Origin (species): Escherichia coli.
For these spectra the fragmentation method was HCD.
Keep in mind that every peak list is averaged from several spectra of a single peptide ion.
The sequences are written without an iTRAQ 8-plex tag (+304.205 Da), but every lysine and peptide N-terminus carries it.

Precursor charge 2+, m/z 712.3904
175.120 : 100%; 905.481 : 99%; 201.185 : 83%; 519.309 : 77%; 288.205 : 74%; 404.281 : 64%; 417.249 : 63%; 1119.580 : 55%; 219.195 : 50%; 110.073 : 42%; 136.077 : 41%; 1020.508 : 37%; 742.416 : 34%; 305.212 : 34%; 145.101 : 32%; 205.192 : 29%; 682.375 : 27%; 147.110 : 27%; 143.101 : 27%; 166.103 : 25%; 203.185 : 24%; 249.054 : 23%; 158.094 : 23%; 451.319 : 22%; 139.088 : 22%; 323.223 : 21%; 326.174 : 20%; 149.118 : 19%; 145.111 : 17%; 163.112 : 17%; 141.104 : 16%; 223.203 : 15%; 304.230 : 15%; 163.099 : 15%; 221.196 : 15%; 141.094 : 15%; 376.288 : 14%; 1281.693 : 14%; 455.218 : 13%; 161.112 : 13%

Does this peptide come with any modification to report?
None.

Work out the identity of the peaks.
175.120 is y1, 288.205 is y2, 417.249 is y3, 742.416 is y6, 905.481 is y7, 1020.508 is y8, 404.281 is b1, 519.309 is b2, 682.375 is b3, 158.094 is y1-NH3, 376.288 is a1, 326.174 is int. PLD, 455.218 is int. PLDE, 136.077 is Imm-Y, 305.212 is intact tag

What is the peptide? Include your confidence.
1) VDYPLDELR, probability 99%

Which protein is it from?
HTH-type transcriptional regulator YjdC (yjdC, P0ACU7), residues 31 to 39.

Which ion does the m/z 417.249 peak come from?
That's y3 at m/z 417.249, in other words the last 3 residues (ELR), charge 1+.

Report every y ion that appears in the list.
y1, y2, y3, y6, y7 and y8.

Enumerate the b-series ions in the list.
b1, b2 and b3.